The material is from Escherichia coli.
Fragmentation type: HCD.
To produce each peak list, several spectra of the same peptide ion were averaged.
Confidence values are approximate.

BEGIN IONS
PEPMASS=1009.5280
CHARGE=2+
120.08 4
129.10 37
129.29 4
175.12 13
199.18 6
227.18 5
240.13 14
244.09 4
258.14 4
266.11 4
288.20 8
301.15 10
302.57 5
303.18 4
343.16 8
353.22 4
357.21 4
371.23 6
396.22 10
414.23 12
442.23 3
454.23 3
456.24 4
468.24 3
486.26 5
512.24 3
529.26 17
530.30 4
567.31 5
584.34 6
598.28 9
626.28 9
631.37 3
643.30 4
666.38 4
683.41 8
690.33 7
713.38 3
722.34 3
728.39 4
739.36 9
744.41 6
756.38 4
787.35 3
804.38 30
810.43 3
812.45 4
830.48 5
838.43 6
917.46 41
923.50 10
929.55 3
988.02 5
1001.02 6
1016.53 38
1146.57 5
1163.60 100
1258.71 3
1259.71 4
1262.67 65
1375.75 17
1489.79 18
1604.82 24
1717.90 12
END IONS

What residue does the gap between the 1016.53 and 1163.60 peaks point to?
The residue matching the gap of 147.07 is phenylalanine (F), residue mass 147.07.

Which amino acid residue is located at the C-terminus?
Arginine, R.

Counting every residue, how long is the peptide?
16 residues long.

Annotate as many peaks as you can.
175.12 = y1, 303.18 = y2, 530.30 = y4, 690.33 = y5, 804.38 = y6, 917.46 = y7, 1016.53 = y8, 1163.60 = y9, 1262.67 = y10, 1375.75 = y11, 1489.79 = y12, 1604.82 = y13, 1717.90 = y14, 923.50 = y15^2+, 301.15 = b2, 414.23 = b3, 529.26 = b4, 643.30 = b5, 756.38 = b6, 787.35 = y6-17, 1146.57 = y9-17, 396.22 = b3-18, 512.24 = b4-17, 626.28 = b5-17, 739.36 = b6-17, 838.43 = b7-17, 728.39 = a6, 1001.02 = precursor-17^2+, 343.16 = LDN internal, 357.21 = KLD internal, 442.23 = DNLV internal, 456.24 = LDNL internal, 120.08 = Imm-F

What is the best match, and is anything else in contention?
* [Carbamyl]-EKLDNLVFVINC[Carbamidomethyl]NLQR (prob. 90%)
* EK[Carbamyl]LDNLVFVINC[Carbamidomethyl]NLQR (prob. 10%)
The doubt is over which residue is modified.

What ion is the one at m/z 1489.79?
Ion: y12. m/z: 1489.79. Corresponds to the last 12 residues (NLVFVINCNLQR), charge 1+.

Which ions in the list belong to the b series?
b2, b3, b4, b5 and b6.

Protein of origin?
Pyruvate dehydrogenase E1 component (aceE, P0AFG8), residues 249 to 264.